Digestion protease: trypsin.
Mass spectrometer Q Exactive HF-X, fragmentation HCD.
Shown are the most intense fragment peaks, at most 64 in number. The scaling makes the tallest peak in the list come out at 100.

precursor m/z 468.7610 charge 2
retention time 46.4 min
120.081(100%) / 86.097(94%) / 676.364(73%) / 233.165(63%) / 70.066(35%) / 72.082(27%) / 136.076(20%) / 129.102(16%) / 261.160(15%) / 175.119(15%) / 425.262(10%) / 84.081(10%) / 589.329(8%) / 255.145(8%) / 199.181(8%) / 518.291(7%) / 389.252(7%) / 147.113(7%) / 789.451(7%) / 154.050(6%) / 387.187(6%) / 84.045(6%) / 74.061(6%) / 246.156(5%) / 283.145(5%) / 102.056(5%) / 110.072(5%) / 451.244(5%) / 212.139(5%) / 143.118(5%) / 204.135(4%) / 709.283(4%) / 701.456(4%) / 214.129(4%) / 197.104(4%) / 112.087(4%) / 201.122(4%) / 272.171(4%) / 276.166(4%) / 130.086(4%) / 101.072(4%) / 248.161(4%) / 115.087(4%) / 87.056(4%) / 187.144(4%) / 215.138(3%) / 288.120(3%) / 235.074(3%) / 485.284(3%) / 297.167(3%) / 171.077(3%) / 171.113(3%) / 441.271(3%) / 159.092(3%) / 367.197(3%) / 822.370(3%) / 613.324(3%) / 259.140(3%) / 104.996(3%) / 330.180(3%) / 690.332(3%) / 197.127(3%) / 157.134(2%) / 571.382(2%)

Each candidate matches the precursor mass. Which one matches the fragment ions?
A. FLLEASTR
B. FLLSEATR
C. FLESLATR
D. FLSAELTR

(D)
Matching the b and y ions to the spectrum gives 5 for A, 5 for B, 5 for C and 8 for D.

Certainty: confident, 99%
Assigned peaks: 74.061 = imm T; 84.045 = imm E-H2O; 86.097 = imm L/I; 102.056 = imm E; 112.087 = imm R-NH3; 120.081 = imm F; 175.119 = y1; 187.144 = internal-LT-CO; 197.127 = internal-LT-H2O; 201.122 = internal-LS; 215.138 = internal-LT; 233.165 = a2; 259.140 = y2-NH3; 261.160 = b2; 276.166 = y2; 288.120 = internal-SAE; 330.180 = b3-H2O; 389.252 = y3; 518.291 = y4; 589.329 = y5; 676.364 = y6; 789.451 = y7